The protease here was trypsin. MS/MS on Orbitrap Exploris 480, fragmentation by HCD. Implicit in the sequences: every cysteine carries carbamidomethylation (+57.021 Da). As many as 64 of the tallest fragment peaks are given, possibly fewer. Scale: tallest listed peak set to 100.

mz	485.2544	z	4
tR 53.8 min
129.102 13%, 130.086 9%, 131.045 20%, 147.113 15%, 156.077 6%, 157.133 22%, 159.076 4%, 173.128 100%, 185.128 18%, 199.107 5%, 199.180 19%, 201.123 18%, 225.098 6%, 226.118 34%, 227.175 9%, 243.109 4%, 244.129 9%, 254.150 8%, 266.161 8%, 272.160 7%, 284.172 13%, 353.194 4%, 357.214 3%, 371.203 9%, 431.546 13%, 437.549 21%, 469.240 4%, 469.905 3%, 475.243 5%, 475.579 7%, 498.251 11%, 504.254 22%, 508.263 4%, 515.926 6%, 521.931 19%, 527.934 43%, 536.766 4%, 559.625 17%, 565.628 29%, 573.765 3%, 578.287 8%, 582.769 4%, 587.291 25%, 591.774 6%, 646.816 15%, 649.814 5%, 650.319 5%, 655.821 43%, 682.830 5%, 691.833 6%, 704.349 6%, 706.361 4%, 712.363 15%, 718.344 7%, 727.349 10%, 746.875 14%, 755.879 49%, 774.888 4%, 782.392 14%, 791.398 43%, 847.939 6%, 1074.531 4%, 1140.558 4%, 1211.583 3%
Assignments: 129.102 is y1-H2O+, 130.086 is y1-NH3+, 131.045 is b1+, 147.113 is y1+, 157.133 is internal-LA-CO, 159.076 is internal-AS, 173.128 is internal-SL-CO, 185.128 is internal-LA, 199.180 is internal-LL-CO, 201.123 is internal-SL, 225.098 is internal-HS, 226.118 is b2-H2O+, 227.175 is internal-LL, 244.129 is b2+, 254.150 is internal-LAS-H2O, 266.161 is y2-H2O+, 272.160 is internal-LAS, 284.172 is y2+, 353.194 is y3-H2O+, 357.214 is b3+, 371.203 is y3+, 437.549 is y11+++, 475.243 is y12+++, 475.579 is y12+++ isotope, 504.254 is y13+++, 508.263 is y4+, 527.934 is y14+++, 536.766 is y9++, 565.628 is y15+++, 578.287 is y10-H2O++, 587.291 is y10++, 646.816 is y11-H2O++, 655.821 is y11++, 712.363 is y12++, 746.875 is y13-H2O++, 755.879 is y13++, 782.392 is y14-H2O++, 791.398 is y14++, 847.939 is y15++
Best hit: [+43.0058]-SLLASLHTSRSAYHSHK, probable, 85%
Molecular formula: C83H132N28O26 | Error: +0.9 ppm | Explained intensity: 81% | Bond coverage: 12 of 16 | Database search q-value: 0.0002 | Neutral mass: 1936.988 Da | Order not fixed by the main ion series: S9-Y13